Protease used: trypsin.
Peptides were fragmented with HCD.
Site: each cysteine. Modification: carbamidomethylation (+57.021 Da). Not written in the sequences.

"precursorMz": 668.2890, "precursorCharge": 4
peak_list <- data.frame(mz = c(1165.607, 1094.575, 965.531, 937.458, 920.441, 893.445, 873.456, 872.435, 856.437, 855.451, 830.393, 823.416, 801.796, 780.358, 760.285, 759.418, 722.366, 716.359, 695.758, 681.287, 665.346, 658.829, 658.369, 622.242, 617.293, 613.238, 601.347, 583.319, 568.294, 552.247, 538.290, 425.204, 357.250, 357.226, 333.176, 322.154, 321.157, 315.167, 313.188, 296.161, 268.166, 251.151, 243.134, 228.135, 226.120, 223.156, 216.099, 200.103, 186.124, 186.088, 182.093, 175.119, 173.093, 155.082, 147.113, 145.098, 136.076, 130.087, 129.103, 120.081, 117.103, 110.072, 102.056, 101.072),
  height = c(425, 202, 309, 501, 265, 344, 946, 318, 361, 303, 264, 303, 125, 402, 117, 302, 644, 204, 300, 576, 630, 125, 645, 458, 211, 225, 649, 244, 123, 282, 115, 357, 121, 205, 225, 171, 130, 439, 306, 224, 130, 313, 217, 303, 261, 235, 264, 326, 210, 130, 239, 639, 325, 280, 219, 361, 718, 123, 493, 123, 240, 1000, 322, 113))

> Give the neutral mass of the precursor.
A neutral mass of 2669.127 Da follows from (m/z − 1.00728) × 4.

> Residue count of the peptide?
It contains 23 residues.

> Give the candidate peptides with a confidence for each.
{"VQHCHYCGGSGM[+15.9949]ETINTGPFVM[+15.9949]R": "99%"}

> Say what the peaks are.
175.12 is y1 | 322.15 is y2 | 568.29 is y4 | 665.35 is y5 | 333.18 is y5(2+) | 722.37 is y6 | 823.42 is y7 | 937.46 is y8 | 228.14 is b2 | 622.24 is b11(2+) | 695.76 is b12(2+) | 760.29 is b13(2+) | 357.23 is y3-CH4SO | 601.35 is y5-CH4SO | 658.37 is y6-CH4SO | 759.42 is y7-CH4SO | 873.46 is y8-CH4SO | 613.24 is b11-H2O(2+) | 801.80 is b14-H2O(2+) | 101.07 is imm Q | 102.06 is imm E | 110.07 is imm H | 120.08 is imm F | 136.08 is imm Y

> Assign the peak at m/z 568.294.
m/z 568.294 = y4; the last 4 residues (FVMR), charge 1+.

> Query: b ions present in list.
b2, b11, b12 and b13.